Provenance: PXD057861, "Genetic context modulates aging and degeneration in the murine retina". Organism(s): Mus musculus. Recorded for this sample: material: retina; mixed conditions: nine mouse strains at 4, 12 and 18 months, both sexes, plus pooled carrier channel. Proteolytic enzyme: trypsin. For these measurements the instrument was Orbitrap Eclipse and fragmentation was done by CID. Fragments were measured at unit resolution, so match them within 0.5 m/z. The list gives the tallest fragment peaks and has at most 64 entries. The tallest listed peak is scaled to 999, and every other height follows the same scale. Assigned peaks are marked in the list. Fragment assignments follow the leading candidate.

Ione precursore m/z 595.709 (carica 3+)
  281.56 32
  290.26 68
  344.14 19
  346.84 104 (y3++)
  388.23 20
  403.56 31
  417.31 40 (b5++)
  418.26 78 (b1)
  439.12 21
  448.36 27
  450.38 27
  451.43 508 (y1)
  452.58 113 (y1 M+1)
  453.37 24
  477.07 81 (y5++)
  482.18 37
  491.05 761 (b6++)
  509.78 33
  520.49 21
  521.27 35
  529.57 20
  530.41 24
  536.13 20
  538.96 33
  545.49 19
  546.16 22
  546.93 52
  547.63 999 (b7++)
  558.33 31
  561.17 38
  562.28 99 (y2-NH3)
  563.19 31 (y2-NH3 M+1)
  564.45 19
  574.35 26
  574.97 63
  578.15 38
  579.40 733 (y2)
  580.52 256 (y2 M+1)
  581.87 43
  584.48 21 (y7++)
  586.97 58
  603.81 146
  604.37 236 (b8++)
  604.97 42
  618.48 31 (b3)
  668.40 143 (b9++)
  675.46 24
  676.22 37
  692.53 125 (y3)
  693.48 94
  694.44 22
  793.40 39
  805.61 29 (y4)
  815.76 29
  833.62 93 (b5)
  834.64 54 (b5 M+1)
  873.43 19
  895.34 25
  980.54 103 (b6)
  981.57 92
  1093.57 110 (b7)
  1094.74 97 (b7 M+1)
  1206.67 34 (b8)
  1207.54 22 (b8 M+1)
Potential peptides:
- [+304.2071]-ISLSQFLIQK[+304.2071] | 99%
Calculated mass: 1784.1057 Da | Matched intensity: 77% | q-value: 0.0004 | Protein match: Gamma-aminobutyric acid receptor subunit rho-2 (Gabrr2, P56476) | Residues: 223-232 | Organism: Mus musculus | Order not shown by the fragments: S2-L3, S4-Q5